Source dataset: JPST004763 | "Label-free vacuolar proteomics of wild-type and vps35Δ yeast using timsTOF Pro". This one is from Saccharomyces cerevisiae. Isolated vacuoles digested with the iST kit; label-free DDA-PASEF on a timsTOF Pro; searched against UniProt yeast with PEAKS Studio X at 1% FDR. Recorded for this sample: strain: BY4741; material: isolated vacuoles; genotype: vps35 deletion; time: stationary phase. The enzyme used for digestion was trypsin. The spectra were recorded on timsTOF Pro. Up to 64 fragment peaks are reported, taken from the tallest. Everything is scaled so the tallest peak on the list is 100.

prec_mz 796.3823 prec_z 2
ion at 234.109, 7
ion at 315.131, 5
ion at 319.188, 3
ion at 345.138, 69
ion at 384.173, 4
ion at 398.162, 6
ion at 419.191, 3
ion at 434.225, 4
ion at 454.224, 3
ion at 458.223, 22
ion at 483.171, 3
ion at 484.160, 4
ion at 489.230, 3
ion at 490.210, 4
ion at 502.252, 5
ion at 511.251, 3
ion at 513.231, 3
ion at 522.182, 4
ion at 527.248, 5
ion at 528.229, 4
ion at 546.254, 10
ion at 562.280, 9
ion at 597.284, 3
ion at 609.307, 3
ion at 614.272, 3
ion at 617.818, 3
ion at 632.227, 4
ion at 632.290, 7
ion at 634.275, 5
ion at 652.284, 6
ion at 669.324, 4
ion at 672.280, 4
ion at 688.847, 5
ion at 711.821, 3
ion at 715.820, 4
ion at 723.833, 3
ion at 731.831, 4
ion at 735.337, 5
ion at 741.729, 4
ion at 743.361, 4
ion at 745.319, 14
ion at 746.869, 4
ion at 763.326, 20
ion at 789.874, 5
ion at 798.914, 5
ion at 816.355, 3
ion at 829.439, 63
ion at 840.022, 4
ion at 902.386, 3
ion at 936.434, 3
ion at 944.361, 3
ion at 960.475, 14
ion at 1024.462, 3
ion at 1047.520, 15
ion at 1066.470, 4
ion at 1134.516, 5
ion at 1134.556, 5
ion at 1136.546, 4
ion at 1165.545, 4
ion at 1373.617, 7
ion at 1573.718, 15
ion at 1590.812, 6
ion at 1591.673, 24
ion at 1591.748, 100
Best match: TDQISSMPGINEATK (good, 90%)
Elemental formula: C65H110N18O26S
Matched intensity: 45%
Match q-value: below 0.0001
Protein: Tricalbin-2 (TCB2, P48231)
Protein positions: 10-24
Organism: Saccharomyces cerevisiae
Observed mass: 1590.750 Da
Matched peaks:
ion	m/z
NEA internal	315.131
b3	345.138
b4	458.223
PGINE internal	511.251
b5-H2O	527.248
b5-NH3	528.229
y5	562.280
b6-H2O	614.272
b6	632.290
a7	735.337
b7-H2O	745.319
b7	763.326
y8	829.439
y9	960.475
y10	1047.520
y11	1134.556